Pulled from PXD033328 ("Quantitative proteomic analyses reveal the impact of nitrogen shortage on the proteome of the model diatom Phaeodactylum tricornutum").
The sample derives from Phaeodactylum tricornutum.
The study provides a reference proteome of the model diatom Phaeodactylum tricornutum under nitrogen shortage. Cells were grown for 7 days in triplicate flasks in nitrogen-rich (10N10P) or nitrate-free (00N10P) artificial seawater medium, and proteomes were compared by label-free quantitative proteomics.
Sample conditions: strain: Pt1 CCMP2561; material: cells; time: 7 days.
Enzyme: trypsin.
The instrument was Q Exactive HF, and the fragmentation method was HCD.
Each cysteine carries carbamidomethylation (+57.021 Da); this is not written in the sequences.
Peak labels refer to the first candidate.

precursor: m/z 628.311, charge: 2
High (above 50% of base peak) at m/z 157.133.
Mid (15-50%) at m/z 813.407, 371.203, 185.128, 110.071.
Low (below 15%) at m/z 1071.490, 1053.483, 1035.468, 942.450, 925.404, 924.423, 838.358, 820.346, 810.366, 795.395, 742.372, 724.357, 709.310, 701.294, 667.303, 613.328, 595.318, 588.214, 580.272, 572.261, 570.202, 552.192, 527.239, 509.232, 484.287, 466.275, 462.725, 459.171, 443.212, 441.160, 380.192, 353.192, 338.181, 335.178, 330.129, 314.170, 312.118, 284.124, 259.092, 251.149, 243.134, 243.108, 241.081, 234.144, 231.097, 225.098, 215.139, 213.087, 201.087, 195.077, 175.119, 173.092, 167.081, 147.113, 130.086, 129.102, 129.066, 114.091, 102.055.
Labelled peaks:
147.113	y1
234.144	y2
371.203	y3
484.287	y4
613.328	y5
742.372	y6
813.407	y7
942.450	y8
1071.490	y9
185.128	b2
314.170	b3
443.212	b4
129.102	y1-H2O
130.086	y1-NH3
353.192	y3-H2O
466.275	y4-H2O
595.318	y5-H2O
724.357	y6-H2O
795.395	y7-H2O
462.725	y8-H2O++
1053.483	y9-H2O
527.239	y9-H2O++
157.133	a2
173.092	internal-EA-CO
201.087	internal-EA
215.139	internal-IE-CO
225.098	internal-HS
231.097	internal-EE-CO
241.081	internal-EE-H2O
243.134	internal-IE
251.149	internal-IH
259.092	internal-EE
312.118	internal-EEA-H2O
330.129	internal-EEA
338.181	internal-IHS
380.192	internal-EIH
459.171	internal-EEAE
509.232	internal-EEIH
102.055	immonium E
110.071	immonium H
Call: AIEEAEEIHSK 0.99
Modifications: none
Elemental formula: C53H86N14O21
Calculated monoisotopic mass: 1254.6092 Da
Share of listed intensity explained: 88%
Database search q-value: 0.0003
Source protein: Annexin (PTTT1_LOCUS43876, A0A8J9TVY7)
Residues the ladder does not order: A1-I2